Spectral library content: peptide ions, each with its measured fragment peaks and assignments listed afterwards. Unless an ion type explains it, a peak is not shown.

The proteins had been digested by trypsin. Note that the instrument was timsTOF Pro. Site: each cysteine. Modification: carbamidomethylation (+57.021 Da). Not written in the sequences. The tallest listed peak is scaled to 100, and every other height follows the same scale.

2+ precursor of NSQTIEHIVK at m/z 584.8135
359.262 10 y3
413.172 16 b4-H2O
472.233 8 internal QTIE
475.270 14 y8-H2O++
496.326 20 y4
518.787 21 y9-H2O++
526.257 9 b5-H2O
625.362 47 y5
738.443 33 y6
810.372 21 b7
821.477 14 y7-H2O
839.488 100 y7
967.542 11 y8
Match probability: 99%

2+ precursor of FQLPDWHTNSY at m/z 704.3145
259.104 17 b2-NH3
276.131 58 b2
353.154 9 internal HTN
389.213 18 b3
440.181 7 internal HTNS
467.167 18 y4-NH3
536.217 35 internal PDWH
566.749 14 y9++
621.255 43 y5
637.268 26 internal PDWHT
807.332 29 y6
922.356 18 y7
1001.400 15 y8-H2O
1019.411 98 y8
1020.414 100 y8 isotope
1114.475 6 y9-H2O
1132.491 49 y9
Match probability: 99%

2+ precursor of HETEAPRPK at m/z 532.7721
267.106 11 b2
368.155 5 b3
411.188 13 b7++
451.213 5 b8-NH3++
480.285 17 y4-NH3
497.312 10 y4
524.265 10 prec-NH3++
551.321 7 y5-NH3
568.223 5 b5
568.353 28 y5
697.391 31 y6
798.439 100 y7
909.471 13 y8-H2O
927.482 89 y8
Match probability: 99%

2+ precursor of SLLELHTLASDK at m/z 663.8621
245.110 12 y2-NH3
433.732 12 y8-H2O++
493.268 12 internal LELH
533.296 12 y5
563.801 20 y10++
611.340 12 y11-H2O++
634.333 62 y6
753.375 18 y7-H2O
771.391 100 y7
884.469 49 y8
978.547 18 b9
979.555 19 b9 isotope
1013.517 23 y9
1047.556 19 b10-H2O
Match probability: 99%